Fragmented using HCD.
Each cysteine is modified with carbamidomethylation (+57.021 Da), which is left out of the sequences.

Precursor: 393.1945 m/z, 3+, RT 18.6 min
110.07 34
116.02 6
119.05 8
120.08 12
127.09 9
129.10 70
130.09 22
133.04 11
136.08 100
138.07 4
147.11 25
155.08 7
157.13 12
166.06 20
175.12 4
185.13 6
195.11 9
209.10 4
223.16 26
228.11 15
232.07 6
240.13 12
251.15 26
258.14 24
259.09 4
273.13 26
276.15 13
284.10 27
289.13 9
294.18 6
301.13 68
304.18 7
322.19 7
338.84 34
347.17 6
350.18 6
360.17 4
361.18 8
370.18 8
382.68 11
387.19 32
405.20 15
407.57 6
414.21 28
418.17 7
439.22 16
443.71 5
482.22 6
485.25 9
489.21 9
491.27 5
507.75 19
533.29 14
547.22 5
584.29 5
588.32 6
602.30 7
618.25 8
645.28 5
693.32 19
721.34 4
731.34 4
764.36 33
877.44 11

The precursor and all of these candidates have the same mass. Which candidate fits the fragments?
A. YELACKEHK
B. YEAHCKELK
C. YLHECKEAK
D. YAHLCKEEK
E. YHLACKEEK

Selected: E, YHLACKEEK. Looking at matched b and y ions, we get 2 for A, 2 for B, 5 for C, 10 for D and 16 for E.

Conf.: 0.99
Fragment ions:
136.08 imm(Y)
129.10 y1-H2O
301.13 b2
110.07 imm(H)
338.84 y8+++
764.36 y6
387.19 b6++
414.21 b3
251.15 int. HL
223.16 int. HL-CO
273.13 a2
147.11 y1
258.14 y2-H2O
130.09 y1-NH3
693.32 y5
507.75 y8++
439.22 y7++
405.20 y3
533.29 y4
276.15 y2
157.13 int. LA-CO
877.44 y7
382.68 y6++
133.04 imm(C(cam))
485.25 b4
489.21 int. ACKE
289.13 int. CK
418.17 int. CKE
322.19 int. HLA
232.07 int. AC
185.13 int. LA
347.17 y5++
482.22 int. HLAC
645.28 b5
547.22 int. CKEE
360.17 int. ACK
259.09 int. EE